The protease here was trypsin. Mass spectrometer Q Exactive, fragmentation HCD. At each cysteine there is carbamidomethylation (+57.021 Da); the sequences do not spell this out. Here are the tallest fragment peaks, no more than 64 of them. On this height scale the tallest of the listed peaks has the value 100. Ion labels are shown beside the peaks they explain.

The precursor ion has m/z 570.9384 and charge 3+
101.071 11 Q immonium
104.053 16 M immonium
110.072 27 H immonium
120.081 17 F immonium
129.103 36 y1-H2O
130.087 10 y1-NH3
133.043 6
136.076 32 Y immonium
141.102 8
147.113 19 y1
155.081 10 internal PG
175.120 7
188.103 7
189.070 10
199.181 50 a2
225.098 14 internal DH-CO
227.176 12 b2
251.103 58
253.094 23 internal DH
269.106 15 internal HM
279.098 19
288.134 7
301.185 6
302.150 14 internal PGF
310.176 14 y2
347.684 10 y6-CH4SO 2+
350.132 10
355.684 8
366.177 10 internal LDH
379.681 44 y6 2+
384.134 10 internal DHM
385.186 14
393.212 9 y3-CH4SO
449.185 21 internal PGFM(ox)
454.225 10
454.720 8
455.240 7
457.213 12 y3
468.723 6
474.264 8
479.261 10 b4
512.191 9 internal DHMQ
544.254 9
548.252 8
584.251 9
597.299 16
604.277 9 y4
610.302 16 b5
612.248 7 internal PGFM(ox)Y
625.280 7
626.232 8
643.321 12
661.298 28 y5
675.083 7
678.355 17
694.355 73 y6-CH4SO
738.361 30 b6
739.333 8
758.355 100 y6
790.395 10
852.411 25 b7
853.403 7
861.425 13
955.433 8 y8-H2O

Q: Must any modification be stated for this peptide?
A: Yes, modified as follows: oxidation on M12.

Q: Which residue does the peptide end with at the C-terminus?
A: Lysine, written K.

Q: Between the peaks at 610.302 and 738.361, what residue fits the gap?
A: The gap amounts to 128.059; the matching residue is glutamine (Q) at residue mass 128.059.

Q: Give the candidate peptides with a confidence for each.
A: LLDHMQNTPGFM(ox)YK
Match confidence: 99%
Runners-up: none

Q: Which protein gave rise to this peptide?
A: ATP-dependent RNA helicase DDX18 (DDX18, Q9NVP1), residues 312 to 325.

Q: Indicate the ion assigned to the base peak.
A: m/z 758.355 represents y6, namely the last 6 residues (PGFMYK), charge 1+.

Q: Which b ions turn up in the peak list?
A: b2, b4, b5, b6 and b7.

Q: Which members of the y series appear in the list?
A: y1, y2, y3, y4, y5 and y6.